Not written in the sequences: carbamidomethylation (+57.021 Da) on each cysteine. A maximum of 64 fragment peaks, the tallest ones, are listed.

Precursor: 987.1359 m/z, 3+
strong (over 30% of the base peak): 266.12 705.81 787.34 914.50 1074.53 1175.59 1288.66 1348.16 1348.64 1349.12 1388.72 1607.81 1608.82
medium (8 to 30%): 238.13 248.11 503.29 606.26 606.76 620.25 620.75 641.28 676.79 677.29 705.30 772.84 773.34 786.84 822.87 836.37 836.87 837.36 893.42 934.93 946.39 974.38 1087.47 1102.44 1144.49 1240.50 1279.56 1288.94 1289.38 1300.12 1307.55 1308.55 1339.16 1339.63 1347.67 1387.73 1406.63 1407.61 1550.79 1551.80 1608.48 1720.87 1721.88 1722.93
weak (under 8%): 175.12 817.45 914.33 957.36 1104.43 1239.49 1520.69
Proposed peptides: {"AGHP(ox)FM(ox)WNEHLGYVLTCPSNLGTGLR": 0.40, "AGHPFM(ox)W(ox)NEHLGYVLTCPSNLGTGLR": 0.30, "something unlisted": 0.30}
The doubt is over which residue is modified.
Observed mass: 2958.386 Da
Labelled peaks for the leading candidate:
| m/z | ion |
|---|---|
| 175.12 | y1+ |
| 238.13 | a3+ |
| 248.11 | b3-H2O+ |
| 266.12 | b3+ |
| 503.29 | y5+ |
| 620.25 | b10++ |
| 620.75 | b10++ isotope |
| 676.79 | b11++ |
| 677.29 | b11++ isotope |
| 705.30 | b12++ |
| 705.81 | b12++ isotope |
| 786.84 | b13++ |
| 787.34 | b13++ isotope |
| 817.45 | y8+ |
| 836.37 | b14++ |
| 836.87 | b14++ isotope |
| 914.50 | y9+ |
| 934.93 | b16-NH3++ |
| 1074.53 | y10+ |
| 1102.44 | b9+ |
| 1175.59 | y11+ |
| 1239.49 | b10+ |
| 1240.50 | b10+ isotope |
| 1288.66 | y12+ |
| 1387.73 | y13+ |
| 1550.79 | y14+ |
| 1551.80 | y14+ isotope |
| 1607.81 | y15+ |
| 1608.82 | y15+ isotope |

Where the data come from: The sample under study is from Mus musculus. Conditions of this sample: material: tibialis anterior muscle (pooled); extract: diGly (K-ε-GG) ubiquitin remnant peptide enrichment. Digestion protease: trypsin. Which instrument and fragmentation? Orbitrap Fusion Lumos and HCD.